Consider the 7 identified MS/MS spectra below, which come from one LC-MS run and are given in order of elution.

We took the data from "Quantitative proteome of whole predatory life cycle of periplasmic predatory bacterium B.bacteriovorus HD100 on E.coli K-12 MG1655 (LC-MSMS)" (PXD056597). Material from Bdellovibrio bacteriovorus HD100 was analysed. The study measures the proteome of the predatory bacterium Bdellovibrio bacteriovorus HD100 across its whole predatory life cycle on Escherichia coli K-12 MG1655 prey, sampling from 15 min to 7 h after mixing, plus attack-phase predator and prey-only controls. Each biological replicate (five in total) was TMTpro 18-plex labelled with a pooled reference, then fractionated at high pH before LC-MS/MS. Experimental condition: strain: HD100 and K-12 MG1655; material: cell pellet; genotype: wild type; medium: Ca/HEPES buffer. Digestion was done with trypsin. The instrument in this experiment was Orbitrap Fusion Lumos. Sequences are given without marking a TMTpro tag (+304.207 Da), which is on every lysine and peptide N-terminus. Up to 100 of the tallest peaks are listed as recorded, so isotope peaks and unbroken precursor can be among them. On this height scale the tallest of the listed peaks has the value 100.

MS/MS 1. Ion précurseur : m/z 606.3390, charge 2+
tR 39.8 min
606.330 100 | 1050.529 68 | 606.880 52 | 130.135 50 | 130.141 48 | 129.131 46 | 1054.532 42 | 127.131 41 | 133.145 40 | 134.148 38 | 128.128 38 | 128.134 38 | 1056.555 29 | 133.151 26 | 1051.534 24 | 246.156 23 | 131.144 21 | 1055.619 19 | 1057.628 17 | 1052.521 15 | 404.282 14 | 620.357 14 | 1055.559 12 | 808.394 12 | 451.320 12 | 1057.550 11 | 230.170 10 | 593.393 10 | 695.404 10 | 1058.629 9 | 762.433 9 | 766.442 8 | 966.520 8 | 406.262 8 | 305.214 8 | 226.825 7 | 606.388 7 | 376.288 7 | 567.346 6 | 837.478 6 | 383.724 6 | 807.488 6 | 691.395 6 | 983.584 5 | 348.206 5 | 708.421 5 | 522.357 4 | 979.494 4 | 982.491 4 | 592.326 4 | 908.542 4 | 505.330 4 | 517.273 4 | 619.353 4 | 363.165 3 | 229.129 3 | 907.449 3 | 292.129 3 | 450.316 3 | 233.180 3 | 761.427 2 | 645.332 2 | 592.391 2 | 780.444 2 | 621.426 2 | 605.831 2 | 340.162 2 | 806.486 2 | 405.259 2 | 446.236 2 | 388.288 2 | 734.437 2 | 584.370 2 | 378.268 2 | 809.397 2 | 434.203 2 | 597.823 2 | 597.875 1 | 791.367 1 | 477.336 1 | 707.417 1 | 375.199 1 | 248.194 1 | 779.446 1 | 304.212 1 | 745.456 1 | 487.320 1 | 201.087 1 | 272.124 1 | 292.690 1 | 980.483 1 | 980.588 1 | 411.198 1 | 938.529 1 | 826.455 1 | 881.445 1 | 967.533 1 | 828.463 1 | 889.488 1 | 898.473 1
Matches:
* VYQAAEAR (confidence 0.99)
Elemental formula: C47[13C]7H87N13[15N]2O16
Calculated mass: 1210.6631 Da
Explained intensity: 47%
Backbone bonds with an ion: 6 of 7
Species: Bdellovibrio bacteriovorus
Stretches of unproven order: A7-R8
Peak annotations:
| m/z | ion |
|---|---|
| 127.131 | reporter ion |
| 128.128 | reporter ion |
| 128.134 | reporter ion |
| 129.131 | reporter ion |
| 130.135 | reporter ion |
| 130.141 | reporter ion |
| 131.144 | reporter ion |
| 133.145 | reporter ion |
| 133.151 | reporter ion |
| 134.148 | reporter ion |
| 229.129 | y2-NH3 |
| 246.156 | y2 |
| 272.124 | int(AAE) |
| 305.214 | whole tag |
| 363.165 | int(YQA) |
| 375.199 | y3 |
| 376.288 | a1 |
| 404.282 | b1 |
| 434.203 | int(YQAA) |
| 446.236 | y4 |
| 517.273 | y5 |
| 567.346 | b2 |
| 597.823 | precursor-NH3++ |
| 645.332 | y6 |
| 695.404 | b3 |
| 766.442 | b4 |
| 791.367 | y7-NH3 |
| 808.394 | y7 |
| 809.397 | y7 13C |
| 837.478 | b5 |
| 938.529 | a6 |
| 966.520 | b6 |

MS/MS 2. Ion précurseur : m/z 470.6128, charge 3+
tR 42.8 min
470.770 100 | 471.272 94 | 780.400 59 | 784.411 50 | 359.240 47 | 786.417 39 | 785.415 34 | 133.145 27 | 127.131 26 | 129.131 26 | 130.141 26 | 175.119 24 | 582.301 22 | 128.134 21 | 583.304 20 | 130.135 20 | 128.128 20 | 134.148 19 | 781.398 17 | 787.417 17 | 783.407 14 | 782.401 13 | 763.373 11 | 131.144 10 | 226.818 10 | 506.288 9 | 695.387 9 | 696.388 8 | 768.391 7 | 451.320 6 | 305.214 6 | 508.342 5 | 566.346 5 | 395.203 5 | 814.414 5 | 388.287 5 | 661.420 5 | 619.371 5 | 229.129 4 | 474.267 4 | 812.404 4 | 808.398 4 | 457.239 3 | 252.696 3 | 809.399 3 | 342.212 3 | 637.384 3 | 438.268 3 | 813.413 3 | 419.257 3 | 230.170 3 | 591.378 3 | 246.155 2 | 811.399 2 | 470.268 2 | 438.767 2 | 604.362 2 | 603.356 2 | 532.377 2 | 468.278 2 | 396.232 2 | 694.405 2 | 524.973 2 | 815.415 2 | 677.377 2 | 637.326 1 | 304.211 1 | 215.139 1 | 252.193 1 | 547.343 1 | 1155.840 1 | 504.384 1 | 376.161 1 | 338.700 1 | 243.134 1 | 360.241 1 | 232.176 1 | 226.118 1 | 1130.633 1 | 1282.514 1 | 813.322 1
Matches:
* NSLPQDK (confidence 0.90)
Elemental formula: C49[13C]14H106N12[15N]4O19
Calculated mass: 1408.8171 Da
Explained intensity: 25%
Backbone bonds with an ion: 6 of 6
Species: Bdellovibrio bacteriovorus
Stretches of unproven order: none
Peak annotations:
| m/z | ion |
|---|---|
| 127.131 | reporter ion |
| 128.128 | reporter ion |
| 128.134 | reporter ion |
| 129.131 | reporter ion |
| 130.135 | reporter ion |
| 130.141 | reporter ion |
| 131.144 | reporter ion |
| 133.145 | reporter ion |
| 134.148 | reporter ion |
| 305.214 | whole tag |
| 338.700 | y3-H2O++ |
| 396.232 | y4++ |
| 419.257 | b1 |
| 451.320 | y1 |
| 506.288 | b2 |
| 566.346 | y2 |
| 591.378 | a3 |
| 619.371 | b3 |
| 677.377 | y3-NH3 |
| 694.405 | y3 |

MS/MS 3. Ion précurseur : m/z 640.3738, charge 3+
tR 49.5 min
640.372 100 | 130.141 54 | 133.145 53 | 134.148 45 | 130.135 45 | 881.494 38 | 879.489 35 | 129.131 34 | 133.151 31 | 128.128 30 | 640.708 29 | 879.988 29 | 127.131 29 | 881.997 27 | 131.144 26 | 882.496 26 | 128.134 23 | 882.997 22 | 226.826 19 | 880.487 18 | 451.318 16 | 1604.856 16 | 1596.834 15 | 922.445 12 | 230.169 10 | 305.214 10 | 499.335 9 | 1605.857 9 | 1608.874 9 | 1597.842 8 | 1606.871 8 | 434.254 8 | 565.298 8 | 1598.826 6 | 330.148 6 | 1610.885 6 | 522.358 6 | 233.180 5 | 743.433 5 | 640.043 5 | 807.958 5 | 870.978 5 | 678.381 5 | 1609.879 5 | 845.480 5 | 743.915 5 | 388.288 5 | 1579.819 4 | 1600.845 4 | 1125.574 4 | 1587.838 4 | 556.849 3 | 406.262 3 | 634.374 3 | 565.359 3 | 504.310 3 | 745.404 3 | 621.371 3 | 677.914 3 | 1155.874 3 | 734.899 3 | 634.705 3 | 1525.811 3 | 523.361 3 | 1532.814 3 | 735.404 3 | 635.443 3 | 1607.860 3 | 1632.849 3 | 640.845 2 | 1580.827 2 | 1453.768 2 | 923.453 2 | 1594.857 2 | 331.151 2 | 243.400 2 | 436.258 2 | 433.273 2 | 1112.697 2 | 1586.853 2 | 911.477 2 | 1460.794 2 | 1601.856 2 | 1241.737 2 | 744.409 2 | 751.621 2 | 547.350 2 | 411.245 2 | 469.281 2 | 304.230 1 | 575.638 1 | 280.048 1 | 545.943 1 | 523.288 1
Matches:
* EMIEDKNK (confidence 0.99)
Elemental formula: C65[13C]21H146N14[15N]6O25S
Calculated mass: 1918.1015 Da
Explained intensity: 59%
Backbone bonds with an ion: 7 of 7
Species: Bdellovibrio bacteriovorus
Stretches of unproven order: none
Peak annotations:
| m/z | ion |
|---|---|
| 127.131 | reporter ion |
| 128.128 | reporter ion |
| 128.134 | reporter ion |
| 129.131 | reporter ion |
| 130.135 | reporter ion |
| 130.141 | reporter ion |
| 131.144 | reporter ion |
| 133.145 | reporter ion |
| 133.151 | reporter ion |
| 134.148 | reporter ion |
| 305.214 | whole tag |
| 406.262 | a1 |
| 434.254 | b1 |
| 451.318 | y1 |
| 499.335 | y3++ |
| 547.350 | y2-H2O |
| 556.849 | y4++ |
| 565.298 | b2 |
| 565.359 | y2 |
| 621.371 | y5++ |
| 634.374 | precursor-H2O+++ |
| 634.705 | precursor-H2O+++ 13C |
| 640.372 | precursor+++ |
| 640.708 | precursor+++ 13C |
| 677.914 | y6++ |
| 678.381 | b3 |
| 734.899 | b7++ |
| 735.404 | b7++ 13C |
| 743.433 | y7++ |
| 922.445 | b5 |
| 923.453 | b5 13C |
| 1112.697 | y4 |
| 1241.737 | y5 |

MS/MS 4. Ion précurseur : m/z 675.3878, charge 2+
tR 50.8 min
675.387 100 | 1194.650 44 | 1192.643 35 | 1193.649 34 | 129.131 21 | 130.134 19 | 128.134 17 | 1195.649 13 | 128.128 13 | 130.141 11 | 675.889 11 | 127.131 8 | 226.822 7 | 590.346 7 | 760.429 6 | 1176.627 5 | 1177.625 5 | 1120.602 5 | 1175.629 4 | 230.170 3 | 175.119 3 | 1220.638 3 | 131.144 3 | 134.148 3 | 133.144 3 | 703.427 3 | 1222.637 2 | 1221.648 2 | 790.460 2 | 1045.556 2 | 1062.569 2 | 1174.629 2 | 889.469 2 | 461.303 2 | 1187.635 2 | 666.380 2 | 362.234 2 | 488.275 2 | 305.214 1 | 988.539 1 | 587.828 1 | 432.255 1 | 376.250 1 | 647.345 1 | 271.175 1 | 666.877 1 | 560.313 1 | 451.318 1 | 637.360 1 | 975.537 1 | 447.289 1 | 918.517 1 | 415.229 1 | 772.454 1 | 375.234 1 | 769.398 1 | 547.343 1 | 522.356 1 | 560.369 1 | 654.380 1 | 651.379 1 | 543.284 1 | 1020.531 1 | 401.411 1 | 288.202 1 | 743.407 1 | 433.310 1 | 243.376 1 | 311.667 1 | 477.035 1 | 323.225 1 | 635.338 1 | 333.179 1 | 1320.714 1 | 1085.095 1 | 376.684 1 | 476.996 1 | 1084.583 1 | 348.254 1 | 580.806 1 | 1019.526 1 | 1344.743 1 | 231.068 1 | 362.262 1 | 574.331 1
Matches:
* GVELSQGSLR (confidence 0.99)
Elemental formula: C51[13C]7H101N15[15N]2O19
Calculated mass: 1348.7635 Da
Explained intensity: 57%
Backbone bonds with an ion: 9 of 9
Species: Bdellovibrio bacteriovorus
Stretches of unproven order: none
Peak annotations:
| m/z | ion |
|---|---|
| 127.131 | reporter ion |
| 128.128 | reporter ion |
| 128.134 | reporter ion |
| 129.131 | reporter ion |
| 130.134 | reporter ion |
| 130.141 | reporter ion |
| 131.144 | reporter ion |
| 133.144 | reporter ion |
| 134.148 | reporter ion |
| 175.119 | y1 |
| 271.175 | y2-NH3 |
| 288.202 | y2 |
| 305.214 | whole tag |
| 362.234 | b1 |
| 375.234 | y3 |
| 415.229 | y4-NH3 |
| 432.255 | y4 |
| 433.310 | a2 |
| 461.303 | b2 |
| 543.284 | y5-NH3 |
| 560.313 | y5 |
| 590.346 | b3 |
| 647.345 | y6 |
| 666.380 | precursor-H2O++ |
| 666.877 | precursor-H2O++ 13C |
| 675.387 | precursor++ |
| 675.889 | precursor++ 13C |
| 703.427 | b4 |
| 743.407 | y7-NH3 |
| 760.429 | y7 |
| 772.454 | b5-H2O |
| 790.460 | b5 |
| 889.469 | y8 |
| 918.517 | b6 |
| 975.537 | b7 |
| 988.539 | y9 |
| 1062.569 | b8 |

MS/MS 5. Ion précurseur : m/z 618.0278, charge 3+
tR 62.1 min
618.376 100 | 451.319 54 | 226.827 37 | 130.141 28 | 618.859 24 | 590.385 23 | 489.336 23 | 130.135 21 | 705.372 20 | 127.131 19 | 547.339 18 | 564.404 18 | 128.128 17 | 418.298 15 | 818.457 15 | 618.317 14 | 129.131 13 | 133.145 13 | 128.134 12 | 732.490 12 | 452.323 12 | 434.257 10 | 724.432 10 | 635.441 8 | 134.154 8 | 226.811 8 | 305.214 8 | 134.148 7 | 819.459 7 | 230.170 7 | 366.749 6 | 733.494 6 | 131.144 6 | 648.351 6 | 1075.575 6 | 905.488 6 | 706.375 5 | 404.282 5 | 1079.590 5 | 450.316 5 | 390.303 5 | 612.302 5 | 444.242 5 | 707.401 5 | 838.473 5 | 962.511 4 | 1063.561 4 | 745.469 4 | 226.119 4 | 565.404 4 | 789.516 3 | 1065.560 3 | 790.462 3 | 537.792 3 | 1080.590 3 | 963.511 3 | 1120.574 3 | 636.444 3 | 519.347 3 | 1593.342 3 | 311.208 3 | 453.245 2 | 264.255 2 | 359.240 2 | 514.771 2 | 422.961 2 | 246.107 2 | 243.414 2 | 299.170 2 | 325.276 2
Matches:
* VEDGLSGTGPAIK (confidence 0.99)
Elemental formula: C69[13C]14H140N16[15N]4O26
Calculated mass: 1851.0599 Da
Explained intensity: 50%
Backbone bonds with an ion: 11 of 12
Species: Bdellovibrio bacteriovorus
Stretches of unproven order: E2-D3
Peak annotations:
| m/z | ion |
|---|---|
| 127.131 | reporter ion |
| 128.128 | reporter ion |
| 128.134 | reporter ion |
| 129.131 | reporter ion |
| 130.135 | reporter ion |
| 130.141 | reporter ion |
| 131.144 | reporter ion |
| 133.145 | reporter ion |
| 134.148 | reporter ion |
| 134.154 | reporter ion |
| 226.119 | int(GPA) |
| 246.107 | int(SGT) |
| 305.214 | whole tag |
| 366.749 | y4++ |
| 404.282 | b1 |
| 451.319 | y1 |
| 452.323 | y1 13C |
| 564.404 | y2 |
| 565.404 | y2 13C |
| 635.441 | y3 |
| 636.444 | y3 13C |
| 648.351 | b3 |
| 705.372 | b4 |
| 706.375 | b4 13C |
| 732.490 | y4 |
| 733.494 | y4 13C |
| 789.516 | y5 |
| 790.462 | a5 |
| 818.457 | b5 |
| 819.459 | b5 13C |
| 905.488 | b6 |
| 962.511 | b7 |
| 963.511 | b7 13C |
| 1063.561 | b8 |
| 1120.574 | b9 |

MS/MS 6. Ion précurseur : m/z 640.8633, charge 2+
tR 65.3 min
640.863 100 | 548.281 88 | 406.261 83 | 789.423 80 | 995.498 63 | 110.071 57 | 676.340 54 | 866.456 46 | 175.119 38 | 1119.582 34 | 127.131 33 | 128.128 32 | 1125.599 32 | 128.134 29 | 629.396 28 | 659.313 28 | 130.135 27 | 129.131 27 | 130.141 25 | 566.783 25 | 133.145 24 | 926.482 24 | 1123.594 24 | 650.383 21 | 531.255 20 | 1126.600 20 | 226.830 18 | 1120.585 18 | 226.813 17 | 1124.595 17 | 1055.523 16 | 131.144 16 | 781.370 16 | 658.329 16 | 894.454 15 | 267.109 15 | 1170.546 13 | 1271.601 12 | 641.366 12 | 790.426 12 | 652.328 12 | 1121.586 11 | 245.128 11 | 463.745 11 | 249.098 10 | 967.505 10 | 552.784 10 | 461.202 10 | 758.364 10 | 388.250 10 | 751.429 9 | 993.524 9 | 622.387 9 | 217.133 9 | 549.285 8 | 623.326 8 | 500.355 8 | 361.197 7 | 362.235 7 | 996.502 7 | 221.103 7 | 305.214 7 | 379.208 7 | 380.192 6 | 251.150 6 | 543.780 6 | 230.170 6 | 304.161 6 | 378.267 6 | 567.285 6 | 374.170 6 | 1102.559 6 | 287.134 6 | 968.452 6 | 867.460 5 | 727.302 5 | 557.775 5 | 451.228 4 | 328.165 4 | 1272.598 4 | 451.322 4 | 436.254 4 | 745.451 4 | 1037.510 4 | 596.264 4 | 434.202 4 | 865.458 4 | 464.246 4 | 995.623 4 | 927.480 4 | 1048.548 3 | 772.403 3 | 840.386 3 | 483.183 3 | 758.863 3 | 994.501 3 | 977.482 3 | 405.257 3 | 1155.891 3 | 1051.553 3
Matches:
* MTDELVIR (confidence 0.90)
Elemental formula: C49[13C]7H98N12[15N]2O17S
Calculated mass: 1279.7131 Da
Explained intensity: 28%
Backbone bonds with an ion: 6 of 7
Species: Bdellovibrio bacteriovorus
Stretches of unproven order: T2-D3
Peak annotations:
| m/z | ion |
|---|---|
| 127.131 | reporter ion |
| 128.128 | reporter ion |
| 128.134 | reporter ion |
| 129.131 | reporter ion |
| 130.135 | reporter ion |
| 130.141 | reporter ion |
| 131.144 | reporter ion |
| 133.145 | reporter ion |
| 175.119 | y1 |
| 305.214 | whole tag |
| 436.254 | b1 |
| 500.355 | y4 |
| 629.396 | y5 |
| 640.863 | precursor++ |
| 641.366 | precursor++ 13C |
| 652.328 | b3 |
| 781.370 | b4 |
| 894.454 | b5 |
| 993.524 | b6 |
Probably mixed in: TPFTDEHLQPFER [z=3] - y2 304.161, y3 451.228, y4 548.281, b3 650.383, y5 676.340, b4 751.429, y6 789.423, b5 866.456, y7 926.482, b6 995.498, y8 1055.523, y9 1170.546, y10 1271.601

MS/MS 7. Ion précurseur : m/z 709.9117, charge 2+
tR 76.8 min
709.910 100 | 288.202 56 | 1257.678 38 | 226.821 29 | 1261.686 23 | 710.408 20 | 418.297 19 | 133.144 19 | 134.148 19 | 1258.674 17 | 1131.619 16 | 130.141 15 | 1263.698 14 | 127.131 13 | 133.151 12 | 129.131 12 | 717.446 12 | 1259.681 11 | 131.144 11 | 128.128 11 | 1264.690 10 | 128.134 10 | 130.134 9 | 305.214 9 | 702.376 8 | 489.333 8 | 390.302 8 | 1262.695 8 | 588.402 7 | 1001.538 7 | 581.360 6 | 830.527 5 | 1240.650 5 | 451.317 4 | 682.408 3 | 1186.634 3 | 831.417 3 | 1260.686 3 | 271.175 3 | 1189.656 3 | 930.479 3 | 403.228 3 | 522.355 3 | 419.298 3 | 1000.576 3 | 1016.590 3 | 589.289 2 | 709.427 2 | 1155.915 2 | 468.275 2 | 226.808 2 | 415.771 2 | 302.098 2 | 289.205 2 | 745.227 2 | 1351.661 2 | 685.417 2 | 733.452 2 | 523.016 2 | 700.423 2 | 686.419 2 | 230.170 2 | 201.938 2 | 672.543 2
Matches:
* LAVELGEDLR (confidence 0.99)
Elemental formula: C56[13C]7H108N14[15N]2O20
Calculated mass: 1417.8101 Da
Explained intensity: 66%
Backbone bonds with an ion: 7 of 9
Species: Bdellovibrio bacteriovorus
Stretches of unproven order: G6-E7, L9-R10
Peak annotations:
| m/z | ion |
|---|---|
| 127.131 | reporter ion |
| 128.128 | reporter ion |
| 128.134 | reporter ion |
| 129.131 | reporter ion |
| 130.134 | reporter ion |
| 130.141 | reporter ion |
| 131.144 | reporter ion |
| 133.144 | reporter ion |
| 133.151 | reporter ion |
| 134.148 | reporter ion |
| 271.175 | y2-NH3 |
| 288.202 | y2 |
| 289.205 | y2 13C |
| 302.098 | int(GED) |
| 305.214 | whole tag |
| 390.302 | a1 |
| 403.228 | y3 |
| 418.297 | b1 |
| 419.298 | b1 13C |
| 489.333 | b2 |
| 588.402 | b3 |
| 589.289 | y5 |
| 702.376 | y6 |
| 709.910 | precursor++ |
| 710.408 | precursor++ 13C |
| 717.446 | b4 |
| 830.527 | b5 |
| 831.417 | y7 |
| 930.479 | y8 |
| 1016.590 | b7 |
| 1131.619 | b8 |